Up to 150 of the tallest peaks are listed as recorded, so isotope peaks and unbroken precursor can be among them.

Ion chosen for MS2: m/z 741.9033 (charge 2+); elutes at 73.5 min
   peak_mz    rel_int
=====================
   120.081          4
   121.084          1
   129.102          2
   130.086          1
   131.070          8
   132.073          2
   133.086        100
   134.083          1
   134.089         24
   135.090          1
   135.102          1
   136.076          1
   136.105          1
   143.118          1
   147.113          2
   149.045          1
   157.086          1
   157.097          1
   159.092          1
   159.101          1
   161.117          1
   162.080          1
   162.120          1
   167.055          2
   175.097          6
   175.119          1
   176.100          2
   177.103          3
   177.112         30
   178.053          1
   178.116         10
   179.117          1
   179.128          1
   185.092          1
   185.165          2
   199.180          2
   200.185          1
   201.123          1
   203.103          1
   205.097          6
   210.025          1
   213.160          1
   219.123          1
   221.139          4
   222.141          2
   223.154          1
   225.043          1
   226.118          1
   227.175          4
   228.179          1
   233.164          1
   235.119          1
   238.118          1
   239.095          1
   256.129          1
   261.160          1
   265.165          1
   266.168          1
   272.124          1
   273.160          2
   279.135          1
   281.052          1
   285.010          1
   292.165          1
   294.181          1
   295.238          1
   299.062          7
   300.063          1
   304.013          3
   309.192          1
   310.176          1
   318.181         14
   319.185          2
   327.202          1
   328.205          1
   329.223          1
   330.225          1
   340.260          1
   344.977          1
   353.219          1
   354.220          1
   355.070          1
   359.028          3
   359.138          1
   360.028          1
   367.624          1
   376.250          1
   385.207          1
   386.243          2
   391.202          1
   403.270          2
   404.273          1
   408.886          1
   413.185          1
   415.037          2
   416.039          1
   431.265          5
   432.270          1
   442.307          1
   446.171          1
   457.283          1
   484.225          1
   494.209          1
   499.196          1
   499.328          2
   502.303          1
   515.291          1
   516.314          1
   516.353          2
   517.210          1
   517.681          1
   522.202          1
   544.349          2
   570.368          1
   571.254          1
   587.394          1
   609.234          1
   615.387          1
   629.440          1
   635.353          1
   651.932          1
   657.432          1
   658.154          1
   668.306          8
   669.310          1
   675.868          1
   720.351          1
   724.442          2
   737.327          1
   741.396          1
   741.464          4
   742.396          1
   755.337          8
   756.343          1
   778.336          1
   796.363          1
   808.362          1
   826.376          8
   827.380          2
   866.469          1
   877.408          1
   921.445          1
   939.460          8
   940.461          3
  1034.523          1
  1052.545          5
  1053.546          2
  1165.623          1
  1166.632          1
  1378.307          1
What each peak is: 147.113 (y1), 310.176 (y2), 413.185 (y3), 484.225 (y4), 571.254 (y5), 668.306 (y6), 755.337 (y7), 826.376 (y8), 939.460 (y9), 1052.545 (y10), 1165.623 (y11), 205.097 (b2), 318.181 (b3), 431.265 (b4), 544.349 (b5), 657.432 (b6), 129.102 (y1-H2O), 130.086 (y1-NH3), 292.165 (y2-H2O), 737.327 (y7-H2O), 808.362 (y8-H2O), 921.445 (y9-H2O), 177.103 (a2), 403.270 (a4), 516.353 (a5), 629.440 (a6), 238.118 (int. ASP-H2O), 256.129 (int. ASP), 272.124 (int. SPS), 340.260 (int. LLL), 359.138 (int. PSAC), 522.202 (int. PSACY), 120.081 (imm(F)), 136.076 (imm(Y)), 121.084 (imm(F) iso1), 319.185 (b3 iso1), 404.273 (a4 iso1), 432.270 (b4 iso1), 669.310 (y6 iso1), 756.343 (y7 iso1), 827.380 (y8 iso1), 940.461 (y9 iso1), 1053.546 (y10 iso1), 1166.632 (y11 iso1)
Likeliest peptide: GFLLLLASPSACYK, probability 99%
Theoretical neutral mass: 1481.7952 Da
Explained intensity: 28%
Order not shown by the fragments: G1-F2

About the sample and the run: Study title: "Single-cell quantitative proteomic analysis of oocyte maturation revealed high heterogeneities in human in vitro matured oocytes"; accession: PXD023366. The specimen is from Homo sapiens. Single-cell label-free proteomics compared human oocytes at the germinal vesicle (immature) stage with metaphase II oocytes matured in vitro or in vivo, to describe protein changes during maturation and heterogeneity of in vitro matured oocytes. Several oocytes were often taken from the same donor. Sample conditions: material: oocyte (single cell); time: germinal vesicle stage; treatment: none (immature). The proteins underwent trypsin digestion. MS2 spectra: HCD, acquired on Q Exactive HF.